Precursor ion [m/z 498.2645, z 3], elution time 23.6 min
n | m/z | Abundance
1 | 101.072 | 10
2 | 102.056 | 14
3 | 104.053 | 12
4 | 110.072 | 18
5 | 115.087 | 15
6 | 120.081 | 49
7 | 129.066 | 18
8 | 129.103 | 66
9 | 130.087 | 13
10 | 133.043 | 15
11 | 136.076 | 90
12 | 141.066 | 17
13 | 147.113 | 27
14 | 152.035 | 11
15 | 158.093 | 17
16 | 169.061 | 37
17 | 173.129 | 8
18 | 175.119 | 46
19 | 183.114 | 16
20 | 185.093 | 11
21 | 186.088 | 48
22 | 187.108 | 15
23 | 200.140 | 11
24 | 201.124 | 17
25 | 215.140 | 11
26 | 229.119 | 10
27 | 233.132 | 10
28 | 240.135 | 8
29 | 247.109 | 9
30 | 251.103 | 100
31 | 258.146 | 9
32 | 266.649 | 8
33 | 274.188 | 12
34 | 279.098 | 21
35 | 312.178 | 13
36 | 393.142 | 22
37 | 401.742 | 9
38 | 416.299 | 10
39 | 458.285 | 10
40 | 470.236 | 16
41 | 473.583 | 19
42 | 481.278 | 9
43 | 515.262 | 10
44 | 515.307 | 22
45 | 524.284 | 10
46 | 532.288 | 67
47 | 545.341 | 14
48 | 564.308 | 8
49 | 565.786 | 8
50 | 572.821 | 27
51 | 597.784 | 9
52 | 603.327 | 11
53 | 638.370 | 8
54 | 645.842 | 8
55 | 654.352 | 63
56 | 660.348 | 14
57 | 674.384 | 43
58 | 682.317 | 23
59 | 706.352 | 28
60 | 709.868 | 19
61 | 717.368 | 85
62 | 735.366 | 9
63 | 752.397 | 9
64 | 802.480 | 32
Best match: GQYDNLKEELKR [0.99]
Mods: none
Elemental formula: C64H105N19O22
Calculated mass: 1491.7682 Da
Error: +2.4 ppm
Intensity explained: 39%
Bond coverage: 9 of 11
Observed mass: 1491.772 Da
Peaks accounted for:
- 101.072: imm(Q)
- 102.056: imm(E)
- 136.076: imm(Y)
- 158.093: a2
- 169.061: b2-NH3
- 175.119: y1
- 186.088: b2
- 200.140: y3-NH3^2
- 393.142: internal-YDN
- 401.742: y6^2
- 416.299: y3
- 458.285: y7^2
- 515.307: y8^2
- 545.341: y4
- 564.308: y9-NH3^2
- 572.821: y9^2
- 645.842: y10-NH3^2
- 654.352: y10^2
- 674.384: y5
- 709.868: y11-NH3^2
- 802.480: y6

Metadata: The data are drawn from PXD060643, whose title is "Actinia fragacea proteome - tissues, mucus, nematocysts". Species: Actinia fragacea. Experimental condition: extract: SDT buffer protein extract, trypsin digest. Proteolytic enzyme: trypsin. Data were collected with HCD fragmentation on Q Exactive HF.